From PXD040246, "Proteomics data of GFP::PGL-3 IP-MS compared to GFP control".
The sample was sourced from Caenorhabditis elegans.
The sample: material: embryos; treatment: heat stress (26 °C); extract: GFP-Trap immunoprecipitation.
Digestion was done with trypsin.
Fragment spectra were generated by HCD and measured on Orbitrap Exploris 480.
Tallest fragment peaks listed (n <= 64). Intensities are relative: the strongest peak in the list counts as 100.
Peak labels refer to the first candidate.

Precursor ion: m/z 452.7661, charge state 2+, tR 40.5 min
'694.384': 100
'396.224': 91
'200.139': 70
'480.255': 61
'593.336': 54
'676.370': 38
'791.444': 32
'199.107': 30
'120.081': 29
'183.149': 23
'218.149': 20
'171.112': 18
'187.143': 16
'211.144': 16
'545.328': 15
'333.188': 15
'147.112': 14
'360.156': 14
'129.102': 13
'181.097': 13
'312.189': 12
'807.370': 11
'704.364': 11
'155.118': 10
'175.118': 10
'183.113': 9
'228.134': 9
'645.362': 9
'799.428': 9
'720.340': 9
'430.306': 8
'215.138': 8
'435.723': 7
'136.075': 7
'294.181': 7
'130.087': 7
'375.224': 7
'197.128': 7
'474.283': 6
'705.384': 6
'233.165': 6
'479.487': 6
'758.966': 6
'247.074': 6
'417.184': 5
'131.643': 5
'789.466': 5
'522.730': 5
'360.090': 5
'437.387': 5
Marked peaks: {"y1 +R": 175.118, "y3 +AS": 333.188, "y4 +F": 480.255, "y5 +I": 593.336, "y6 +T": 694.384, "y7 +P": 791.444, "y7²⁺": 396.224, "b2 +LP": 211.144, "b3 +T": 312.189, "y6-H2O": 676.370, "b3-H2O": 294.181, "a2": 183.149, "internal PT-CO": 171.112, "internal PT-H2O": 181.097, "internal TI-CO": 187.143, "internal TI-H2O": 197.128, "internal PT": 199.107, "internal TI": 215.138, "imm. F": 120.081}
Interpretation: LPTIFASR, 99%
PTMs: none | Theoretical neutral mass: 903.5178 Da | Share of listed intensity explained: 64% | Bond coverage: 6 of 7 | From protein: DNA polymerase delta catalytic subunit (F10C2.4, P90829) | Protein's organism: Caenorhabditis elegans | Observed mass: 903.518 Da